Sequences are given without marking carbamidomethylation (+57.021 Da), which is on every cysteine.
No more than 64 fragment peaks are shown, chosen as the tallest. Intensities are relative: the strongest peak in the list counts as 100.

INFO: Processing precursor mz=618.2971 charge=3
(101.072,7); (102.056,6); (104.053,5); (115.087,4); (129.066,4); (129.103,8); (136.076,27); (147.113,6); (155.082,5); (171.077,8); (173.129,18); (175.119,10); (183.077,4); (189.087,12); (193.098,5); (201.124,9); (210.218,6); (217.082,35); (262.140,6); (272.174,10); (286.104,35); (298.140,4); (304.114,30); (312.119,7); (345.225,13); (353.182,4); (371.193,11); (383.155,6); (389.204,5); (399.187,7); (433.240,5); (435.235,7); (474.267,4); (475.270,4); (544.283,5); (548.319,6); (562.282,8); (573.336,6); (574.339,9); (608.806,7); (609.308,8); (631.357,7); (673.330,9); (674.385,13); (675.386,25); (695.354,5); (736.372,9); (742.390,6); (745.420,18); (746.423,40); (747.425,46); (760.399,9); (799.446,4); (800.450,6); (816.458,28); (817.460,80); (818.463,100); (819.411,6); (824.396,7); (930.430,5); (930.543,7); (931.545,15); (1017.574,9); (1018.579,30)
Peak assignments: 175.119 [y1 +R], 272.174 [y2 +P], 435.235 [y3 +Y], 548.319 [y4 +L], 695.354 [y5 +M(ox)], 824.396 [y6 +E], 544.283 [b5], 673.330 [b6 +E], 631.357 [y5-CH4SO], 760.399 [y6-CH4SO], 102.056 [immonium E], 104.053 [immonium M], 136.076 [immonium Y]
Best match: KTAGWEPCVEM(ox)LYPR
Conf.: fairly confident, 90%
Modified residues: oxidation on M11
Precursor error: +2.5 ppm
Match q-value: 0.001
Residues the ladder does not order: K1-W5, P7-V9
Apparently also in the isolation window: TDSIAATVEGLR, charge 2, m/z 616.83; its peaks: 217.082 [b2], 304.114 [b3], 345.225 [y3], 474.267 [y4], 573.336 [y5], 674.385 [y6], 745.420 [y7], 816.458 [y8]

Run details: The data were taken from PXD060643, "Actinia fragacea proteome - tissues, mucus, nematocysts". The sample was taken from Actinia fragacea. Conditions of this sample: extract: SDT buffer protein extract, trypsin digest. Proteins were cut into peptides with trypsin. Acquired on Q Exactive HF with HCD.